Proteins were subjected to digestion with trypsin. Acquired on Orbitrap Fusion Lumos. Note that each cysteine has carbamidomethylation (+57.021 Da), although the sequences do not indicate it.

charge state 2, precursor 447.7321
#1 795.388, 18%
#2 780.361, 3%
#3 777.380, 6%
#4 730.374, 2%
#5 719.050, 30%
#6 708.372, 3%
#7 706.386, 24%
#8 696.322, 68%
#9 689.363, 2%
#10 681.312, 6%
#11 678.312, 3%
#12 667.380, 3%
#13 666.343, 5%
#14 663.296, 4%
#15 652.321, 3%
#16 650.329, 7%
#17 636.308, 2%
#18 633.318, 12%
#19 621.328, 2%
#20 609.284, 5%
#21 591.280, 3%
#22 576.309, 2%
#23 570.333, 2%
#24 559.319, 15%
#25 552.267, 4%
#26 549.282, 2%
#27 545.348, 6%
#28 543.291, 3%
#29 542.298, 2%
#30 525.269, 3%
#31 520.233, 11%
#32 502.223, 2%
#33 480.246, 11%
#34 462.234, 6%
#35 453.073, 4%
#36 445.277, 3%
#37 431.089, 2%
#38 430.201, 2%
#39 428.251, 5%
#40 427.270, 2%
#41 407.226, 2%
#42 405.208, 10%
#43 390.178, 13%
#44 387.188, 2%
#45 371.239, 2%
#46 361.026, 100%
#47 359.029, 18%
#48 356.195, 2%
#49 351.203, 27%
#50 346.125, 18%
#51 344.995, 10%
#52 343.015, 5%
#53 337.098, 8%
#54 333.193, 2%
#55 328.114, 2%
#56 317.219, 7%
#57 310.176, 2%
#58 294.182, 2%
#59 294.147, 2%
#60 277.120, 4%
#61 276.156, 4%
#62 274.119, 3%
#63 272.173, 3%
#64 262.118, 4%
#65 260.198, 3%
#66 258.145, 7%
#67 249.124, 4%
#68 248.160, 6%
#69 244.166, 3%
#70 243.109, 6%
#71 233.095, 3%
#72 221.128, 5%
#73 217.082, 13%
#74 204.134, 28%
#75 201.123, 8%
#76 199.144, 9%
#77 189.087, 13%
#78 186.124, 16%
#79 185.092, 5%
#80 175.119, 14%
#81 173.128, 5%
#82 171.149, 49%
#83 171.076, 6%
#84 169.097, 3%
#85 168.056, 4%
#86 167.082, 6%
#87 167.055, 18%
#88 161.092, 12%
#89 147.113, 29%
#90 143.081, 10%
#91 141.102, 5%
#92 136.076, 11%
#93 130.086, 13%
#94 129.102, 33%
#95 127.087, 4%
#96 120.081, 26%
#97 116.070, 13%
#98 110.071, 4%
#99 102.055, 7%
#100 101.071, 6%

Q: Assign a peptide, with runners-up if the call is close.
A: VVSEEFGK [very high, 99%]

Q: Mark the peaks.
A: 102.06 (immonium E), 120.08 (immonium F), 129.10 (y1-H2O), 130.09 (y1-NH3), 147.11 (y1), 171.15 (a2), 186.12 (y2-H2O), 199.14 (b2), 204.13 (y2), 328.11 (int(SEE-H2O)), 333.19 (y3-H2O), 346.13 (int(SEE)), 351.20 (y3), 462.23 (y4-H2O), 480.25 (y4), 591.28 (y5-H2O), 609.28 (y5), 678.31 (y6-H2O), 696.32 (y6), 777.38 (y7-H2O), 795.39 (y7)
Further peaks fit a co-eluting peptide: STFNQIGK, charge 2, m/z 447.74; its peaks: 189.09 (b2), 317.22 (y3), 445.28 (y4), 559.32 (y5), 706.39 (y6)